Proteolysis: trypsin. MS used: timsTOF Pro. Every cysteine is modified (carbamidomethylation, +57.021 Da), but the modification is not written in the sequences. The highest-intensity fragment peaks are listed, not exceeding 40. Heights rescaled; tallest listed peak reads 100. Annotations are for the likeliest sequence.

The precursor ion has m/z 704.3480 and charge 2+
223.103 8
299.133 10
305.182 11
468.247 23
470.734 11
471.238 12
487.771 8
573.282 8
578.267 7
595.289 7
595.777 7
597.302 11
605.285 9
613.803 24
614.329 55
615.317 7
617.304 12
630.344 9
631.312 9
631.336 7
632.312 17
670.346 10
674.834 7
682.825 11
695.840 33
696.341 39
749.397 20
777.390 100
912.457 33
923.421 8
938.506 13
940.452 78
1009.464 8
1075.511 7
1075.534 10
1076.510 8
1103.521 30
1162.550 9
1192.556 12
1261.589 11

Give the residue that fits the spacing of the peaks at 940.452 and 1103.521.
Subtraction gives 163.069, which matches the residue mass of tyrosine (Y) (163.063).

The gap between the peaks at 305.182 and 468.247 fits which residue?
Gap of 163.065 observed, consistent with residue mass 163.063 for tyrosine (Y).

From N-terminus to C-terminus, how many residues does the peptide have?
It has 11 residues.

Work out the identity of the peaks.
305.182	y3
468.247	y4
470.734	b7 2+
471.238	b7 2+ 13C
595.777	b9 2+
597.302	b5-NH3
614.329	b5
617.304	y10-H2O 2+
631.312	y5
695.840	precursor-NH3 2+
696.341	precursor-NH3 2+ 13C
749.397	a6
777.390	b6
912.457	a7
923.421	b7-NH3
940.452	b7
1009.464	y8
1103.521	b8
1261.589	b10

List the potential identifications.
RLETNYYYSAK (prob. 99%)

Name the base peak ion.
Ion b6 is the peak at m/z 777.390: the first 6 residues (RLETNY), charge 1+.

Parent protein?
Bromodomain-containing protein 2 (JYZ213_LOCUS13772, A0A814DSQ7, Adineta steineri), residues 77 to 87 (other genes whose proteins hold it: 7).